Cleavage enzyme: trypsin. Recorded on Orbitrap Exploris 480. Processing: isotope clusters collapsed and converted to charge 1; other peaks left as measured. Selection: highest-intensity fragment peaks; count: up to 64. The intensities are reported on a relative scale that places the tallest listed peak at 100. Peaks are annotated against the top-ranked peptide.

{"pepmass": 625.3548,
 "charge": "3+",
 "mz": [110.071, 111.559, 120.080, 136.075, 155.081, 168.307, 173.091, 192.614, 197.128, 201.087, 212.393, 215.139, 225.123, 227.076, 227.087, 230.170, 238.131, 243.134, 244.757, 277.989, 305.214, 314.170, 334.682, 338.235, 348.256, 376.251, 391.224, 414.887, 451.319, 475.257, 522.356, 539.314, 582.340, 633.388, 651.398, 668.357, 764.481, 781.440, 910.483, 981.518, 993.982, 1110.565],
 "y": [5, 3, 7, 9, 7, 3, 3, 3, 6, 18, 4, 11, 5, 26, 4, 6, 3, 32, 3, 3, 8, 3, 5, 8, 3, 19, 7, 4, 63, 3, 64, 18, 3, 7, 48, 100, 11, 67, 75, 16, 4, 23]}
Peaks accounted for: 668.357 (b3+); 910.483 (b5+); 781.440 (b4+); 522.356 (y2+); 451.319 (y1+); 651.398 (y3+); 243.134 (int. EL); 1110.565 (b7+); 376.251 (b1+); 201.087 (int. EA); 539.314 (b2+); 981.518 (b6+); 764.481 (y4+); 215.139 (int. EL-CO); 136.075 (Y immonium); 305.214 (whole tag); 633.388 (y3-H2O+); 225.123 (int. EL-H2O); 348.256 (a1+); 314.170 (int. LEA); 173.091 (int. EA-CO)
Best match: [TMTpro]-AYELEAELEAK[TMTpro] 99%
PTMs: a TMTpro tag on the N-terminus and a TMTpro tag on K11 | Bonds covered: 10 of 10 | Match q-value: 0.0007 | Observed mass: 1873.043 Da